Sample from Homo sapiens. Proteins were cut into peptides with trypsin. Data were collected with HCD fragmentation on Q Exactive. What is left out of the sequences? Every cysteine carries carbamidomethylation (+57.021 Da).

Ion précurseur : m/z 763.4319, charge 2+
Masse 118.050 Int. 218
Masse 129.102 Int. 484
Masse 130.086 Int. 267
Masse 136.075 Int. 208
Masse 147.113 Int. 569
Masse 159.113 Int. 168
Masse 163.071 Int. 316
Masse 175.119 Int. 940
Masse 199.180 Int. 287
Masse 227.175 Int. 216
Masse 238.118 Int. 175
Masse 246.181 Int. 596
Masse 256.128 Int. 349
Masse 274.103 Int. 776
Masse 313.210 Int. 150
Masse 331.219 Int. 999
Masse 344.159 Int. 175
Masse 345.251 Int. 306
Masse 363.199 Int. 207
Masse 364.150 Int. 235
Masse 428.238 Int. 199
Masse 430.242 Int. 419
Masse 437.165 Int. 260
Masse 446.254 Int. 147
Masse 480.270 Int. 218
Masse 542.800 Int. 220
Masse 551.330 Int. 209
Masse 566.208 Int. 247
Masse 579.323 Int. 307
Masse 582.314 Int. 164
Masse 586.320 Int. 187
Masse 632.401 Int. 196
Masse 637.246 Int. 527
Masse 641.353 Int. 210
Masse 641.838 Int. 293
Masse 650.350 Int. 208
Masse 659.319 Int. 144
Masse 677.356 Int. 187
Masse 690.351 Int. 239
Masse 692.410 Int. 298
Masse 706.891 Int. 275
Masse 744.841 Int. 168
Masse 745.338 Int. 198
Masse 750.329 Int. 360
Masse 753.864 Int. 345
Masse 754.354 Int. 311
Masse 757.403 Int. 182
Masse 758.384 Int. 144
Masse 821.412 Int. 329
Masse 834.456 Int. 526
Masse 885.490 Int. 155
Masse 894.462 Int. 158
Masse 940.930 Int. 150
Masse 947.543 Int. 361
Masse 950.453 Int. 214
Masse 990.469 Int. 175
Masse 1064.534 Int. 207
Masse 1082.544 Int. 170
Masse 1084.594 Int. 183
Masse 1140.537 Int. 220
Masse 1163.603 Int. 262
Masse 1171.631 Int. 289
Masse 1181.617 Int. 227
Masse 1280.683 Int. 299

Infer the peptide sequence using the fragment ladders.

The precursor at m/z 763.4319, charge 2+, has a neutral mass of 1524.849 Da.

y series from the C-terminal end, starting value H2O + H+ (19.018):
y1 147.113: +128.095 = K
y2 246.181: +99.068 = V
y3 345.251: +99.070 = V
y? 632.401: +287.150 = tentatively M + R, order unknown
y? 834.456: +202.055 = tentatively D + S, order unknown
y? 947.543: +113.087 = L/I
y? 1084.594: +137.051 = H
y? 1171.631: +87.037 = S
From the last y ion to the whole peptide (MH+): 354.23 = a gap of unknown composition

The b ladder begins at 1.007 (a proton) and is read from the N-terminus:
b2 227.175: +226.168 = tentatively L/I + L/I
b? 579.323: +352.148 = a gap of unknown composition
b? 692.410: +113.087 = L/I
b? 894.462: +202.052 = tentatively D + S, order unknown
b? 1082.544: +188.082 = tentatively S + T, order unknown
b? 1181.617: +99.073 = V
b? 1280.683: +99.066 = V
From the end of the b ladder to the whole peptide (MH+, less water): 227.16 = tentatively K + V, order unknown

b 227.175 plus y 1171.631 differs from the neutral mass plus two protons by 128.06 = Q

Reading, N- to C-terminus: [226.168 Da]QSHL[202.052 Da][188.082 Da]VVVK (unresolved stretches are given as masses). Mass does not tell L from I, so L stands for either.

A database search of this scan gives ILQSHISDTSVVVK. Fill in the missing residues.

226.168: IL, 226.168 by calculation
202.052: SD, 202.059 by calculation
188.082: TS, 188.080 by calculation
Total: 1524.851 Da calculated, 1524.849 Da from the precursor.

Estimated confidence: 99%
Interpreted peaks: {"y1-H2O": 129.10, "y1-NH3": 130.09, "y1": 147.11, "a2": 199.18, "b2": 227.18, "y2": 246.18, "y3": 345.25, "y10 2+": 542.80, "a5": 551.33, "b5": 579.32, "b11-H2O 2+": 582.31, "y11 2+": 586.32, "y6": 632.40, "y12-NH3 2+": 641.84, "y12 2+": 650.35, "b6": 692.41, "y13 2+": 706.89, "y8": 834.46, "b8": 894.46, "y9": 947.54, "b10-H2O": 1064.53, "b10": 1082.54, "y10": 1084.59, "b11-H2O": 1163.60, "y11": 1171.63, "b11": 1181.62, "b12": 1280.68}